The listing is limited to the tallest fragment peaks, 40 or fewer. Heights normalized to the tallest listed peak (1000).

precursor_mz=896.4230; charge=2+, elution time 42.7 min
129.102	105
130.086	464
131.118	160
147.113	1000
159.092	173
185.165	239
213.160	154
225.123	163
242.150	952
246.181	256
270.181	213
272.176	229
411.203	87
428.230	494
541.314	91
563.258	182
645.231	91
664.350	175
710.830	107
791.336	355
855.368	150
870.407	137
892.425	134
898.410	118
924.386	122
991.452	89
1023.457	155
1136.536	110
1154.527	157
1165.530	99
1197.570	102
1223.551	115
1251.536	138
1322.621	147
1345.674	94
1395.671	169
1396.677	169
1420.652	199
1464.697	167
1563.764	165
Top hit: LQWIMESIHEQC(triox)VK (prob. 0.90)
Molecular formula: C77H122N20O25S2
Measured neutral mass: 1790.831 Da
Order taken from the database: L1-Q2, M5-E6, S7-I8, H9-Q11
Annotated peaks:
* 147.113 = y(1)
* 246.181 = y(2)
* 791.336 = y(6)
* 991.452 = y(8)
* 1251.536 = y(10)
* 242.150 = b(2)
* 428.230 = b(3)
* 541.314 = b(4)
* 1395.671 = b(11)
* 129.102 = y(1)-18
* 130.086 = y(1)-17
* 225.123 = b(2)-17
* 411.203 = b(3)-17
* 159.092 = imm. W
* 1396.677 = b(11) M+1

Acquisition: Sample organism: Prevotella intermedia ATCC 25611 = DSM 20706. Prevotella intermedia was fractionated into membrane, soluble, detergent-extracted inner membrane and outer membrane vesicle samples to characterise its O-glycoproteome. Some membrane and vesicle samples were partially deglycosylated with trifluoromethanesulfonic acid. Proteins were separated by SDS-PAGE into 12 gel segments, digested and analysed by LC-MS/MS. Conditions of this sample: strain: ATCC 25611. Proteolysis: trypsin. Instrument used: Orbitrap Fusion Lumos.